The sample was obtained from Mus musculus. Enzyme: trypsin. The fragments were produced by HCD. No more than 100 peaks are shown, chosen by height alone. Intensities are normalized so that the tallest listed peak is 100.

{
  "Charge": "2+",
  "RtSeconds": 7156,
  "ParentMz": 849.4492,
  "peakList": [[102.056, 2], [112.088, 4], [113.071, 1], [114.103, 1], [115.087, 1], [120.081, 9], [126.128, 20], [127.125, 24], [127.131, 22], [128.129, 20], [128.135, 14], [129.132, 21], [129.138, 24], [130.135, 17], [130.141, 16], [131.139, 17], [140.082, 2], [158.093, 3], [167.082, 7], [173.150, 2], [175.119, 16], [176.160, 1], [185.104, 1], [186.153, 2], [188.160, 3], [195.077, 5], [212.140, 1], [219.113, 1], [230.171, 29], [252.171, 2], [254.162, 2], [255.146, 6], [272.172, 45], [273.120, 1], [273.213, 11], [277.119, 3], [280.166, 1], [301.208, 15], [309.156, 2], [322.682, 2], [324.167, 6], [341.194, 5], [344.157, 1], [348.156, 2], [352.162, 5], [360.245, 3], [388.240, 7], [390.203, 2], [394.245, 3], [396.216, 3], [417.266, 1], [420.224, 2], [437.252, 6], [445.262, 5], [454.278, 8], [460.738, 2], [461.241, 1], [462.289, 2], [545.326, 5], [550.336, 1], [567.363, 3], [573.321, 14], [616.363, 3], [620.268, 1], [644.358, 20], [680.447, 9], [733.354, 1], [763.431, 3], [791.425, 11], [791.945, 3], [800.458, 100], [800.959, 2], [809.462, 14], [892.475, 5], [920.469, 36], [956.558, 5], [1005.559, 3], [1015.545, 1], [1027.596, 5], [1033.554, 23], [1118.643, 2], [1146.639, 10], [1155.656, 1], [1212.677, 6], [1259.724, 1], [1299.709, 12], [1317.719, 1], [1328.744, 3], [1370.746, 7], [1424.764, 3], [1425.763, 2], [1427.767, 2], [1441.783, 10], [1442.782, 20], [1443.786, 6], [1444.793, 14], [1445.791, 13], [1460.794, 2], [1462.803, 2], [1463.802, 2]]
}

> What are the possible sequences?
[TMT6plex]-ASGQAFELILS[Phospho]PR, 0.99

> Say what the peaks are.
precursor-H3PO4(2+) (800.458), y(2) (272.172), b(7) (920.469), cleaved tag (230.171), reporter ion (129.138), reporter ion (127.125), b(8) (1033.554), reporter ion (127.131), reporter ion (129.132), reporter ion (128.129), reporter ion (126.128), b(5) (644.358), reporter ion (130.135), reporter ion (131.139), y(1) (175.119), reporter ion (130.141), b(1) (301.208), reporter ion (128.135), b(4) (573.321), y(12)-H3PO4 (1299.709), b(6) (791.425), a(1) (273.213), b(9) (1146.639), Imm-F (120.081), y(6)-H3PO4 (680.447), y(4)-H3PO4 (454.278), b(2) (388.240), y(2)-NH3 (255.146), y(11)-H3PO4 (1212.677), b(3) (445.262), a(4) (545.326), y(3)-H3PO4 (341.194), a(7) (892.475), y(9)-H3PO4 (1027.596), y(8)-H3PO4 (956.558), Imm-R-NH3 (112.088), b(11)-H3PO4 (1328.744), a(2) (360.245), y(1)-NH3 (158.093), a(5) (616.363), y(5)-H3PO4 (567.363), int(FE) (277.119), a(6) (763.431), a(8) (1005.559), precursor-H3PO4(2+) M+1 (800.959), y(2)-H2O (254.162), int(AFE) (348.156), a(9) (1118.643), Imm-E (102.056), int(FEL) (390.203), b(10) (1259.724), int(SGQ) (273.120), y(10)-H3PO4 (1155.656), int(AFEL) (461.241), b(8)-H2O (1015.545), int(AF) (219.113), int(SGQA) (344.157), a(3) (417.266)

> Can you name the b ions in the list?
b1, b2, b3, b4, b5, b6, b7, b8, b9 and b10.

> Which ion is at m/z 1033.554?
The peak at m/z 1033.554 is b(8): the first 8 residues (ASGQAFEL), charge 1+.

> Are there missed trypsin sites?
None present.

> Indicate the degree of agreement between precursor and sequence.
Error +5.1 ppm vs. calculated m/z 849.4449.